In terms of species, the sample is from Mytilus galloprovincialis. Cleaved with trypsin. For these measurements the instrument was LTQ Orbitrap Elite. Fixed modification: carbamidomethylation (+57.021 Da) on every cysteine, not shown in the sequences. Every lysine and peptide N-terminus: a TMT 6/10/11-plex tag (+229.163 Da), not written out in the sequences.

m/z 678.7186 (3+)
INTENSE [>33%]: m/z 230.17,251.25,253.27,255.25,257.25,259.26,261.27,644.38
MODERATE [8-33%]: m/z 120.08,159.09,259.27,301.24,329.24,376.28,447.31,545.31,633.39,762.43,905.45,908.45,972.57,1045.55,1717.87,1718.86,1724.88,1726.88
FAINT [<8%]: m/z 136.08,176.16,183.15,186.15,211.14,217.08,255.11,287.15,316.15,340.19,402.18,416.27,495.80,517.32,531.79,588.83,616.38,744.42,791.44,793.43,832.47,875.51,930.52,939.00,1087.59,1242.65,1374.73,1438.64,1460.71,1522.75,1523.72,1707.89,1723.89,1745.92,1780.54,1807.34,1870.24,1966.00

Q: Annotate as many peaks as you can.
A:
- 120.08: immonium F
- 159.09: immonium W
- 230.17: tag ion
- 301.24: a1
- 316.15: SEV internal
- 329.24: b1
- 340.19: PLE internal
- 376.28: y1
- 416.27: b2
- 447.31: y2
- 517.32: a3
- 531.79: b7 2+
- 545.31: b3
- 616.38: a4
- 633.39: y3
- 644.38: b4
- 744.42: y4-H2O
- 762.43: y4
- 791.44: b5
- 875.51: y5
- 930.52: b6-NH3
- 972.57: y6
- 1045.55: b7-NH3

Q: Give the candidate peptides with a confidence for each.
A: VSEVFRDPLEWAK
Confidence in the match: 99%

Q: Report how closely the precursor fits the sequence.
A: The calculated m/z comes out at 678.7190, for an error of -0.6 ppm.

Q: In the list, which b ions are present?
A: b1, b2, b3, b4, b5 and b7.